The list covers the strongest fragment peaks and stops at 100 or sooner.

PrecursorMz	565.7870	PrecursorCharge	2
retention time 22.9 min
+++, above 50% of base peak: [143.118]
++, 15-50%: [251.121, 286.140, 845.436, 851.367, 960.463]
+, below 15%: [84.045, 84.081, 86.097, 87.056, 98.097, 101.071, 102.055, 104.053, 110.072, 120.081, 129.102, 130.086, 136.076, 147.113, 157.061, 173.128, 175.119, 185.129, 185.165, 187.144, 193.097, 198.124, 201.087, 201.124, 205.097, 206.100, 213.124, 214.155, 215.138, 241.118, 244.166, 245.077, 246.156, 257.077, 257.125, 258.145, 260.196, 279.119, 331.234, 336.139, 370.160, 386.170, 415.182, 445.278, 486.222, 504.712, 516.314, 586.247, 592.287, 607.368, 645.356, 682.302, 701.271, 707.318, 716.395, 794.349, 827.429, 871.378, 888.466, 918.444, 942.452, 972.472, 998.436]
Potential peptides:
  [Carbamidomethyl]-LDEAEANALK, 80%
Precursor neutral mass: 1129.559 Da
Fragment matches:
| m/z | ion |
|---|---|
| 84.045 | E-H2O immonium |
| 84.081 | K-NH3 immonium |
| 86.097 | L/I immonium |
| 87.056 | N immonium |
| 102.055 | E immonium |
| 129.102 | y1-H2O |
| 130.086 | y1-NH3 |
| 143.118 | a1 |
| 147.113 | y1 |
| 185.129 | int. AL |
| 201.087 | int. EA |
| 245.077 | int. DE |
| 257.125 | int. ANA |
| 258.145 | a2 |
| 260.196 | y2 |
| 286.140 | b2 |
| 331.234 | y3 |
| 386.170 | int. AEAN |
| 415.182 | b3 |
| 445.278 | y4 |
| 486.222 | b4 |
| 516.314 | y5 |
| 645.356 | y6 |
| 716.395 | y7 |
| 827.429 | y8-H2O |
| 845.436 | y8 |
| 871.378 | b8 |
| 942.452 | y9-H2O |
| 960.463 | y9 |

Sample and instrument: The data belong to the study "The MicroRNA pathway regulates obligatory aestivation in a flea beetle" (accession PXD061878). The biological material was derived from Psylliodes chrysocephalus. Recorded for this sample: material: whole body, adult females (pool of 4). Proteolytic enzyme: trypsin. Fragmentation by HCD; spectra measured on Q Exactive.